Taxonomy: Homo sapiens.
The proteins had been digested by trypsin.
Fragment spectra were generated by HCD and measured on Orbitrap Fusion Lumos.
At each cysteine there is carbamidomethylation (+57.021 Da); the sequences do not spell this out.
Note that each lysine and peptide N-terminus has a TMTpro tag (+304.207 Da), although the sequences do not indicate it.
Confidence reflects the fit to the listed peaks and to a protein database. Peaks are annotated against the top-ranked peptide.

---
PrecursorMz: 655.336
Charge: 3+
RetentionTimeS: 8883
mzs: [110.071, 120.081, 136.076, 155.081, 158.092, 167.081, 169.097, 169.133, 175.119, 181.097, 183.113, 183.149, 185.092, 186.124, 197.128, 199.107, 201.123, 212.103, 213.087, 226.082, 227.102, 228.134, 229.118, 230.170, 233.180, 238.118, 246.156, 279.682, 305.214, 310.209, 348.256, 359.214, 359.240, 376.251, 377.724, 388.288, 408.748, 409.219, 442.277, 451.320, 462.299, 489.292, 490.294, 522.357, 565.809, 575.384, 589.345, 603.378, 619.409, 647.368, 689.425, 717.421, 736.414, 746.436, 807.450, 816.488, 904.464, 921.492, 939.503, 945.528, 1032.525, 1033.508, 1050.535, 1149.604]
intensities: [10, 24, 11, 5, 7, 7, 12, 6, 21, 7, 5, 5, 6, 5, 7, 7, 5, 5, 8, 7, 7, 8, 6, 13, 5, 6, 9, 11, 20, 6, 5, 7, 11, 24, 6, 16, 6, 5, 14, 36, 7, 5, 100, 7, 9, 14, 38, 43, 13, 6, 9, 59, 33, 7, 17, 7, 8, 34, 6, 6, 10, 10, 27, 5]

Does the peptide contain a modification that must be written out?
Yes, the following: phosphorylation on T11.

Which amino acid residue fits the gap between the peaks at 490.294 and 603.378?
They sit 113.084 apart, and that matches leucine or isoleucine (L/I) (residue mass 113.084).

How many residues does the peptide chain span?
14 residues in total.

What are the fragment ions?
175.119 [y1] | 246.156 [y2] | 359.240 [y3] | 376.251 [b1] | 490.294 [b2] | 603.378 [b3] | 717.421 [b4] | 816.488 [b5] | 945.528 [b6] | 158.092 [y1-NH3] | 442.277 [y4-H3PO4] | 589.345 [y5-H3PO4] | 736.414 [y6-H3PO4] | 807.450 [y7-H3PO4] | 921.492 [y8-H3PO4] | 1050.535 [y9-H3PO4] | 1149.604 [y10-H3PO4] | 348.256 [a1] | 462.299 [a2] | 575.384 [a3] | 689.425 [a4] | 201.123 [int. VE-CO] | 228.134 [int. NI] | 229.118 [int. VE] | 120.081 [immonium F] | 305.214 [tag ion]

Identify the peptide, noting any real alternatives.
ANINVENAFFT[+79.9663]LAR [confident, 99%]

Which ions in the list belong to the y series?
y1, y2 and y3.

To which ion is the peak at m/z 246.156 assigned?
m/z 246.156 represents y2, namely the last 2 residues (AR), charge 1+.

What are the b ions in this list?
b1, b2, b3, b4, b5 and b6.

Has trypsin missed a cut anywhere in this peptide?
No.